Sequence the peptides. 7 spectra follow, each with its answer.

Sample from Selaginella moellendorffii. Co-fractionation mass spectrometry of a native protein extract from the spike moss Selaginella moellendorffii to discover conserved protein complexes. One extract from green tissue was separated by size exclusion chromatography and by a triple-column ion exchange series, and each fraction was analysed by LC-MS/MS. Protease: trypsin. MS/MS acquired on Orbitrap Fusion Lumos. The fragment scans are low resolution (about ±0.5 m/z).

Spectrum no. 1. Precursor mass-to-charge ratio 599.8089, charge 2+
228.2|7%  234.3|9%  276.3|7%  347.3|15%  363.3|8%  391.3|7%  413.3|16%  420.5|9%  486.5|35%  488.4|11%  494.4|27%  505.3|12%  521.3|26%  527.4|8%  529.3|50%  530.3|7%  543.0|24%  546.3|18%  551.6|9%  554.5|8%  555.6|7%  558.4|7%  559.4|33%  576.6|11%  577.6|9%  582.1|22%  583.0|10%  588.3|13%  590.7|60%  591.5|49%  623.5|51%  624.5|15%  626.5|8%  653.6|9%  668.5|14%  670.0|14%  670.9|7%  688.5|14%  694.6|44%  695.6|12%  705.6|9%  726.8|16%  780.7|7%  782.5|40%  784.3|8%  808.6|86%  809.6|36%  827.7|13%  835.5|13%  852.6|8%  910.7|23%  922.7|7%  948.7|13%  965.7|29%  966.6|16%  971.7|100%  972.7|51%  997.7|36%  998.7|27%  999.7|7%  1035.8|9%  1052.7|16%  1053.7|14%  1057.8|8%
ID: GGIYNAEFLSK
Confidence: almost certain, 99%
Fragment ions: {"234.3": "y2", "347.3": "y3", "494.4": "y4", "623.5": "y5", "694.6": "y6", "808.6": "y7", "971.7": "y8", "486.5": "y8 2+", "543.0": "y9 2+", "228.2": "b3", "391.3": "b4", "505.3": "b5", "576.6": "b6", "705.6": "b7", "852.6": "b8", "965.7": "b9", "1052.7": "b10", "488.4": "b5-NH3", "558.4": "b6-H2O", "559.4": "b6-NH3", "688.5": "b7-NH3", "835.5": "b8-NH3", "948.7": "b9-NH3", "363.3": "a4", "590.7": "p-H2O 2+", "624.5": "y5 13C", "695.6": "y6 13C", "809.6": "y7 13C", "966.6": "b9 13C", "972.7": "y8 13C"}

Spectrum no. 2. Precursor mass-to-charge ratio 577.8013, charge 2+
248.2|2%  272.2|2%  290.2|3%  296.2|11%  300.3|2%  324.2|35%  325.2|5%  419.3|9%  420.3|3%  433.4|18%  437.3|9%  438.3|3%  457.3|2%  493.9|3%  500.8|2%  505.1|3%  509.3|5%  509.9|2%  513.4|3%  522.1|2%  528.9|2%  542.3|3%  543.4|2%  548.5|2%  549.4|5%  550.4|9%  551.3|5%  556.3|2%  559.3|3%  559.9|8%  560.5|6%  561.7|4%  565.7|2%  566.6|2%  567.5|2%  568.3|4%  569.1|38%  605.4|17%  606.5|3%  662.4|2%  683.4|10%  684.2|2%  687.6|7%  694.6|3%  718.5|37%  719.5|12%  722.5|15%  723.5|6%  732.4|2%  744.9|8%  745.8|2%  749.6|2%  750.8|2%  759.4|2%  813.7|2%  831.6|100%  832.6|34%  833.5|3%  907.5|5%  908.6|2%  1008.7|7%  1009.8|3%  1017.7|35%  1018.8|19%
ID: HWILGDGGATK
Confidence: almost certain, 99%
Fragment ions: {"248.2": "y2", "433.4": "y5", "548.5": "y6", "605.4": "y7", "718.5": "y8", "831.6": "y9", "1017.7": "y10", "324.2": "b2", "437.3": "b3", "550.4": "b4", "722.5": "b6", "907.5": "b9", "1008.7": "b10", "419.3": "b3-H2O", "296.2": "a2", "569.1": "p-H2O 2+", "438.3": "b3 13C", "606.5": "y7 13C", "719.5": "y8 13C", "723.5": "b6 13C", "832.6": "y9 13C", "908.6": "b9 13C", "1009.8": "b10 13C", "1018.8": "y10 13C"}

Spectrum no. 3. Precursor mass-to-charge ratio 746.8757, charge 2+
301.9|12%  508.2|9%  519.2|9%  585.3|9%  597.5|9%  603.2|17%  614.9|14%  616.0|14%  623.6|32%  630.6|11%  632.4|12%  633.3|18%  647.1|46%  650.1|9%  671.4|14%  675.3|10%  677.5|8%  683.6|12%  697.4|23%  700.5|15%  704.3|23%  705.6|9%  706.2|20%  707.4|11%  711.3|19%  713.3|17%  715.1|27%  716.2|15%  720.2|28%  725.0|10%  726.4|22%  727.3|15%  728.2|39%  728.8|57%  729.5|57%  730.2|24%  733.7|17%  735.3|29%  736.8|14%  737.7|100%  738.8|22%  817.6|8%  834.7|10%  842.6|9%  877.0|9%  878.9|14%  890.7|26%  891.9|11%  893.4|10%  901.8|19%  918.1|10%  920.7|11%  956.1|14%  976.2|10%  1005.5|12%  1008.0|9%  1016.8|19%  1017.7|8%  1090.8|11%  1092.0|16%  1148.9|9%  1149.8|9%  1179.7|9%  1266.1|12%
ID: TVLYDFHVENGAK
Confidence: highly likely, 90%
Fragment ions: {"1179.7": "y10", "647.1": "y11 2+", "737.7": "p-H2O 2+"}

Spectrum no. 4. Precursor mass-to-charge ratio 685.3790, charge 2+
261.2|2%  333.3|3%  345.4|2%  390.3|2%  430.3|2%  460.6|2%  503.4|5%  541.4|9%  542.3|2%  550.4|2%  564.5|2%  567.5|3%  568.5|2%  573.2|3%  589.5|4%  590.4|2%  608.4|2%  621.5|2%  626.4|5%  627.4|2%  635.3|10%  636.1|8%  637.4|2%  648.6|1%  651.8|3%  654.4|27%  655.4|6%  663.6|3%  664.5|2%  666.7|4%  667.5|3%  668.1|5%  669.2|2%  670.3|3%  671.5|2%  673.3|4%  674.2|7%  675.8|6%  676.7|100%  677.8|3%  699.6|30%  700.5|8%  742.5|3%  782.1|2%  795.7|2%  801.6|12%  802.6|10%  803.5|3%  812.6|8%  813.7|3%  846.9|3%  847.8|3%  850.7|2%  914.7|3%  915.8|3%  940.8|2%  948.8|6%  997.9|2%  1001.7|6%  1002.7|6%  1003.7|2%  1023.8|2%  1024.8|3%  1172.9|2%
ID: QPFGQIPVLENK
Confidence: almost certain, 99%
Fragment ions: {"261.2": "y2", "390.3": "y3", "503.4": "y4", "699.6": "y6", "812.6": "y7", "541.4": "b5-NH3", "654.4": "b6-NH3", "850.7": "b8-NH3", "676.7": "p-H2O 2+", "542.3": "b5-NH3 13C", "655.4": "b6-NH3 13C", "700.5": "y6 13C", "813.7": "y7 13C"}

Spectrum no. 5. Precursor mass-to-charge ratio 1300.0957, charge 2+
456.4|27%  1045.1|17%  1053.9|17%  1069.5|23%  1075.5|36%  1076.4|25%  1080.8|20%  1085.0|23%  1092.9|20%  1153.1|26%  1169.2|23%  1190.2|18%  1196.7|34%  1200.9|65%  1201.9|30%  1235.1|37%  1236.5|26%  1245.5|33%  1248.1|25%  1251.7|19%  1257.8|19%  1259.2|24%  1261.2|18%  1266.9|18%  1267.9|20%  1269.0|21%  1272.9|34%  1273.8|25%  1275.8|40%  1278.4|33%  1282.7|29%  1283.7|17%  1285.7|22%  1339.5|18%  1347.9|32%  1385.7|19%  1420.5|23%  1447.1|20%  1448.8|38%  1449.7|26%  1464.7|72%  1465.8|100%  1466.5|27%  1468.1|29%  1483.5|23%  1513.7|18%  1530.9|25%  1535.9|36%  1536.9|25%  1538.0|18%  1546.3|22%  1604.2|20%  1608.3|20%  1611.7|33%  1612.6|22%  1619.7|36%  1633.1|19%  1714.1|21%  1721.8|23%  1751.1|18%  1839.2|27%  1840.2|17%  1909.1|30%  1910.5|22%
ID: NLVNSYASSQSTFFQDFGNAM[+15.9949]VR
Confidence: highly likely, 90%
Fragment ions: {"1053.9": "y9", "1200.9": "y10", "1347.9": "y11", "1448.8": "y12", "1535.9": "y13", "1751.1": "y15", "1909.1": "y17", "1201.9": "y10 13C", "1449.7": "y12 13C", "1536.9": "y13 13C"}

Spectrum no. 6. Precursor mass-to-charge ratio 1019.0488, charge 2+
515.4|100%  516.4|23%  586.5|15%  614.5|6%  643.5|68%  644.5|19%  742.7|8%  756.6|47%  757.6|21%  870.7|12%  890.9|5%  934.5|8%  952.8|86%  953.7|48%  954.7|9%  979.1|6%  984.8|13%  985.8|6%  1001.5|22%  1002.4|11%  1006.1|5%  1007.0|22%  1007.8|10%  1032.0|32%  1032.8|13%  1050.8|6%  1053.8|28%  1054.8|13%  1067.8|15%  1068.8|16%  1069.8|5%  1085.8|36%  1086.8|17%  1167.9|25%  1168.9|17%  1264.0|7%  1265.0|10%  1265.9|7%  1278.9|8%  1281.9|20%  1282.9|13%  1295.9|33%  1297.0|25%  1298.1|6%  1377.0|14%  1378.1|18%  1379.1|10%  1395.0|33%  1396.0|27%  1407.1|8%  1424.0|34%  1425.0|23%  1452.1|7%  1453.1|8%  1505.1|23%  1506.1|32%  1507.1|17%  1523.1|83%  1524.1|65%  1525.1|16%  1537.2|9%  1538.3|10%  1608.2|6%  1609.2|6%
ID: GISTAALQQNTPVLGAPGWR
Confidence: almost certain, 99%
Fragment ions: {"515.4": "y4", "586.5": "y5", "643.5": "y6", "756.6": "y7", "952.8": "y9", "1053.8": "y10", "1167.9": "y11", "1295.9": "y12", "1424.0": "y13", "1608.2": "y15", "890.9": "y17 2+", "934.5": "y18 2+", "614.5": "b7", "742.7": "b8", "870.7": "b9", "984.8": "b10", "1085.8": "b11", "1281.9": "b13", "1395.0": "b14", "1452.1": "b15", "1523.1": "b16", "1278.9": "y12-NH3", "1407.1": "y13-NH3", "1067.8": "b11-H2O", "1068.8": "b11-NH3", "1264.0": "b13-H2O", "1265.0": "b13-NH3", "1377.0": "b14-H2O", "1505.1": "b16-H2O", "516.4": "y4 13C", "644.5": "y6 13C", "757.6": "y7 13C", "953.7": "y9 13C", "985.8": "b10 13C", "1054.8": "y10 13C", "1069.8": "b11-NH3 13C", "1086.8": "b11 13C", "1168.9": "y11 13C", "1265.9": "b13-NH3 13C", "1282.9": "b13 13C", "1297.0": "y12 13C", "1396.0": "b14 13C", "1425.0": "y13 13C", "1453.1": "b15 13C", "1524.1": "b16 13C", "1609.2": "y15 13C"}

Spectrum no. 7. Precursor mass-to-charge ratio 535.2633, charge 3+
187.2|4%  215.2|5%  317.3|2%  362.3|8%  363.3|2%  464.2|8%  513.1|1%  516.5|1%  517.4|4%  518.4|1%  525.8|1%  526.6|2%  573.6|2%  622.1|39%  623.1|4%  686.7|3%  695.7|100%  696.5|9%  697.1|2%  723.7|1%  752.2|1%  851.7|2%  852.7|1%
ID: TLFPGDHLFADEGGK
Confidence: highly likely, 90%
Fragment ions: {"622.1": "y12 2+", "695.7": "y13 2+", "464.2": "y13 3+", "215.2": "b2", "686.7": "y13-H2O 2+"}